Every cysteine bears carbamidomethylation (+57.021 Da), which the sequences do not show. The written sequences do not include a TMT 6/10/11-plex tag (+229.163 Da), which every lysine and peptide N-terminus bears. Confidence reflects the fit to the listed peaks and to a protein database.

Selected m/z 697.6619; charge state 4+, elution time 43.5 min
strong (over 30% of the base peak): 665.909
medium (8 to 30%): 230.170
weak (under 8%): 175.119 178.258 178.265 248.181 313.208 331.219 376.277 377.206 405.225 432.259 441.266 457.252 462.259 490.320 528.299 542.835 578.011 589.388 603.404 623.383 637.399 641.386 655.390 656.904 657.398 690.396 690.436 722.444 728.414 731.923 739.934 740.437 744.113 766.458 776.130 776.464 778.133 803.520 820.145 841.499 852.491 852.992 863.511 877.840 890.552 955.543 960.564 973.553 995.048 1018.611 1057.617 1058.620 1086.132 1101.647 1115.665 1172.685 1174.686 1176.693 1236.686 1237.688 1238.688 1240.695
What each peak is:
  175.119 y1
  230.170 cleaved tag
  331.219 b1
  432.259 y8 2+
  457.252 y4
  462.259 b2
  542.835 b6 2+
  655.390 b8 2+
  739.934 y14 2+
  766.458 y7
  776.130 y20 3+
  852.491 y16 2+
  852.992 y16 2+ iso1
  863.511 y8
  960.564 y9
  1057.617 y10
  1058.620 y10 iso1
Best hit: TMPPAKPQPPARPPPPVLPANR [90%]
Theoretical neutral mass: 2786.6147 Da; Explained intensity: 20%; Backbone bonds with an ion: 10 of 21; Stretches of unproven order: P3-K6, P7-Q8, P9-R12, P16-L18, P19-N21
Likely also present: M[Oxidation]QSLSLNK, 2+, precursor 697.91. Ions: y1 376.277, y2 490.320, y3 603.404, y4 690.436, y5 803.520, y6 890.552, y7 1018.611

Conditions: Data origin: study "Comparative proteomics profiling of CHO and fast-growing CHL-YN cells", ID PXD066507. The sample was taken from Cricetulus griseus. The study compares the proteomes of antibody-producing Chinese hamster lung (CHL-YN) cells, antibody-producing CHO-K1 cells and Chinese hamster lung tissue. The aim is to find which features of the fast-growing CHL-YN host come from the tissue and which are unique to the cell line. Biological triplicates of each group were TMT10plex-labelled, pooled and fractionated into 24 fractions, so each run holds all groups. The proteins were cleaved with trypsin. Fragmentation: HCD; instrument: Orbitrap Fusion Lumos.